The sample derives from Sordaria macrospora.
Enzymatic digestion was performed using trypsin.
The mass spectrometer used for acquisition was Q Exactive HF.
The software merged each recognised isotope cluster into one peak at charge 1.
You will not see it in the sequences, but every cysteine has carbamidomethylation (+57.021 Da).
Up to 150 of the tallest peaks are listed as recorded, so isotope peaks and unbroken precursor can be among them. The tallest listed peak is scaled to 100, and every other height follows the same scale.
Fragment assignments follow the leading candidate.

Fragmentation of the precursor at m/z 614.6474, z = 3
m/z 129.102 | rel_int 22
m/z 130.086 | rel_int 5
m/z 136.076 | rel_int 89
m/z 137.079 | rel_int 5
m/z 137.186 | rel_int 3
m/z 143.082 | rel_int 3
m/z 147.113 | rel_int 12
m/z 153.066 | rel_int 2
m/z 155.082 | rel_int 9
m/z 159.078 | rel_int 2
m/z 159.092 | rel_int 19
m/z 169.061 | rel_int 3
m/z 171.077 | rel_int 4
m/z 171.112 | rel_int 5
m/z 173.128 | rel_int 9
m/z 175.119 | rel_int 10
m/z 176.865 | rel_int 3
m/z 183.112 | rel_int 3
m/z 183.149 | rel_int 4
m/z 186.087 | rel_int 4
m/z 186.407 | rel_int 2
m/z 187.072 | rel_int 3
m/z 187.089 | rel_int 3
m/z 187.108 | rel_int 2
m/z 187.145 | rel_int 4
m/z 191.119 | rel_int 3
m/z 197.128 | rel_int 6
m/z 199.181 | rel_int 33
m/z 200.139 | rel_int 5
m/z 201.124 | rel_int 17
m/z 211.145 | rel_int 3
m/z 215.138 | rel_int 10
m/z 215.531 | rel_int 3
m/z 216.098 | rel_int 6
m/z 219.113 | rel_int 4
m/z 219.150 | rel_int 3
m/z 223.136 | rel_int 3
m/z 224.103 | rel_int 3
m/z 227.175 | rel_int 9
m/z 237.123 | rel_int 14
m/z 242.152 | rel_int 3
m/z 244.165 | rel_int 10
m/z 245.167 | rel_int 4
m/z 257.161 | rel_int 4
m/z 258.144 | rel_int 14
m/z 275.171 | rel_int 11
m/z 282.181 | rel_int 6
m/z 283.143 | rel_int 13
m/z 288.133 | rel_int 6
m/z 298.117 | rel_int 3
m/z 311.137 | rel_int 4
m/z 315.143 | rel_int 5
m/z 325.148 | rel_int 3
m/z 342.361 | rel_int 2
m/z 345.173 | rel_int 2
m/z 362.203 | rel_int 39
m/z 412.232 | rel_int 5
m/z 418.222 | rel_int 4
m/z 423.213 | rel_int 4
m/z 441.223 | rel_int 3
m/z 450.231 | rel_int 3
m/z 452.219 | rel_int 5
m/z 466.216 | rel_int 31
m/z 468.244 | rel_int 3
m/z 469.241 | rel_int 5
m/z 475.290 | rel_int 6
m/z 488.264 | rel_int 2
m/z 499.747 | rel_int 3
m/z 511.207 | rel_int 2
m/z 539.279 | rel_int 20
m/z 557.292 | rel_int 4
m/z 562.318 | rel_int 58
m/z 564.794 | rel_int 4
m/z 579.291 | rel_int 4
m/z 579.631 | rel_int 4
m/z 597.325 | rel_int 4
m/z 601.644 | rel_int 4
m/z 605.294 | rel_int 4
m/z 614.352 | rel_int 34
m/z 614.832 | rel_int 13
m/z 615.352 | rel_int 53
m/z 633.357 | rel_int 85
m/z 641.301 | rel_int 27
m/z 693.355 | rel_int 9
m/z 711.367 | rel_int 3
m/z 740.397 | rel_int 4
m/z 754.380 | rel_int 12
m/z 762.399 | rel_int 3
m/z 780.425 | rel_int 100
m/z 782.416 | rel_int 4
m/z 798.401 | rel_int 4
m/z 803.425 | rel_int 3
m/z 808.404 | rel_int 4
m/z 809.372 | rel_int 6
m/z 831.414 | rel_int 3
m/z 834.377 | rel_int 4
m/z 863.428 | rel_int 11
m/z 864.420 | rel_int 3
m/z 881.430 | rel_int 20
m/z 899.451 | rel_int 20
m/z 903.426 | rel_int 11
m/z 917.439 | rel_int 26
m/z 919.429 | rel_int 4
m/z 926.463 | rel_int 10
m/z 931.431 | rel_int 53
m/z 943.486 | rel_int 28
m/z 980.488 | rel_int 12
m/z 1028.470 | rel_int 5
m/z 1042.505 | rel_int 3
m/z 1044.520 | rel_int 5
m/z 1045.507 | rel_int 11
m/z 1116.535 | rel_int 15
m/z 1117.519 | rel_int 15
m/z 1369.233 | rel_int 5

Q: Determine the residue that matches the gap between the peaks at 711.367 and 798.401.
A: Delta = 87.034; match: serine (S) (residue mass 87.032).

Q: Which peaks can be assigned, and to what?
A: 129.102 (y_1-18) | 130.086 (y_1-17) | 136.076 (immonium Y) | 137.079 (immonium Y isotope) | 147.113 (y_1) | 155.082 (PG internal) | 173.128 (SL-28 internal) | 183.112 (SL-18 internal) | 187.072 (DA internal) | 191.119 (FA-28 internal) | 201.124 (SL internal) | 215.138 (a_2) | 216.098 (SQ internal) | 219.113 (FA internal) | 257.161 (y_2-18) | 258.144 (y_2-17) | 275.171 (y_2) | 283.143 (YF-28 internal) | 311.137 (YF internal) | 345.173 (y_3-17) | 362.203 (y_3) | 441.223 (b_9-18(2+)) | 450.231 (b_9(2+)) | 468.244 (b_4-18) | 475.290 (y_4) | 539.279 (b_5-18) | 557.292 (b_5) | 562.318 (y_5) | 605.294 (b_11(2+)) | 633.357 (y_6) | 693.355 (b_7-18) | 711.367 (b_7) | 780.425 (y_7) | 798.401 (b_8) | 881.430 (b_9-18) | 899.451 (b_9) | 926.463 (y_8-17) | 943.486 (y_8) | 1044.520 (y_9)

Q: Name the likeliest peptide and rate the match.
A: ELKDAPGSTYFASLSQK
Probability: 0.99
Runners-up: none found

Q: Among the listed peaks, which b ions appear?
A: b5, b7, b8, b9 and b11.